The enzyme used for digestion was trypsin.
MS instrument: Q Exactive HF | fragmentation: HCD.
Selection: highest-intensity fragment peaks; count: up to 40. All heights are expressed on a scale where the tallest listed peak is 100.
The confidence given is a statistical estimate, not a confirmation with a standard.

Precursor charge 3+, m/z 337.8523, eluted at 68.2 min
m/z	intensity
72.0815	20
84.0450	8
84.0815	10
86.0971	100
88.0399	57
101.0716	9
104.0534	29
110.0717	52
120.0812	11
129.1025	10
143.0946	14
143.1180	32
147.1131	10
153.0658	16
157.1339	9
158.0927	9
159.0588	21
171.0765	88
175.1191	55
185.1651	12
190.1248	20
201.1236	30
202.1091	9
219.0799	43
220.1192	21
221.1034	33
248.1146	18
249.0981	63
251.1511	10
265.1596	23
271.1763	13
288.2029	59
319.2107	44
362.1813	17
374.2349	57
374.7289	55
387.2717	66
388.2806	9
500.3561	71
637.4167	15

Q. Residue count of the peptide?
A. Its length is 8 residues.

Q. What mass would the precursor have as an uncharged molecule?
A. With 1.00728 as the proton mass, (m/z − 1.00728) × 3 = 1010.535 Da.

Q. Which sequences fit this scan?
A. DMQHLVLR (very strong, 99%)

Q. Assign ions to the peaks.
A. 175.1191 is y1+, 288.2029 is y2+, 387.2717 is y3+, 500.3561 is y4+, 637.4167 is y5+, 319.2107 is y5++, 158.0927 is y1-NH3+, 271.1763 is y2-NH3+, 374.7289 is y6-NH3++, 88.0399 is a1+, 219.0799 is a2+, 251.1511 is int. HL, 72.0815 is imm V, 84.0450 is imm Q-NH3, 86.0971 is imm L/I, 101.0716 is imm Q, 104.0534 is imm M, 110.0717 is imm H

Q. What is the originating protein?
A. Endoprotease bli-4 (bli-4, P51559, Caenorhabditis elegans), residues 439 to 446.

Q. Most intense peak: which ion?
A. For m/z 86.0971, the assignment is imm L/I: the immonium ion of leucine or isoleucine.

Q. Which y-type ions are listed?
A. y1, y2, y3, y4 and y5.